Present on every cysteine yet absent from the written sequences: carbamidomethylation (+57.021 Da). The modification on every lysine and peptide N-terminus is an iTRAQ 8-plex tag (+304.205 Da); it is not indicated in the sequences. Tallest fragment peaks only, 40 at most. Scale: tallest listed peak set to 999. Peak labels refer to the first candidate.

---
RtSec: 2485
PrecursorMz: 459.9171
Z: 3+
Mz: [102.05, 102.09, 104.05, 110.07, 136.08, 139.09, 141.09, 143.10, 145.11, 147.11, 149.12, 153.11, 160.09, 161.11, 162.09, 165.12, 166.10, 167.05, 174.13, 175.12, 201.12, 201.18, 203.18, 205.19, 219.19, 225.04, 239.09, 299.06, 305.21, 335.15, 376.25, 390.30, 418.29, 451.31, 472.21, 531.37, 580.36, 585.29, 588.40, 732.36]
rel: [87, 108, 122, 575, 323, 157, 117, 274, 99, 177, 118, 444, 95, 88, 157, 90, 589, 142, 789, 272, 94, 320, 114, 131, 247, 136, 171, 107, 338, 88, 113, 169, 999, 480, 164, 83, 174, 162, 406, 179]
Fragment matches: 175.12 [y1 +R], 335.15 [y2 +C], 472.21 [y3 +H], 585.29 [y4 +L], 732.36 [y5 +F], 418.29 [b1 +L], 390.30 [a1], 104.05 [imm(M)], 110.07 [imm(H)]
Proposed peptides:
1. LPMFLHCR, probability 99%
PTMs: only the fixed ones
Chemical formula: C55[13C]7H100N17[15N]O13S2
Calculated monoisotopic mass: 1376.7364 Da
Precursor mass error: -5.0 ppm
Cleavages seen: 6 of 7

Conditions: Digestion of the proteins employed trypsin. Data were collected on Q Exactive.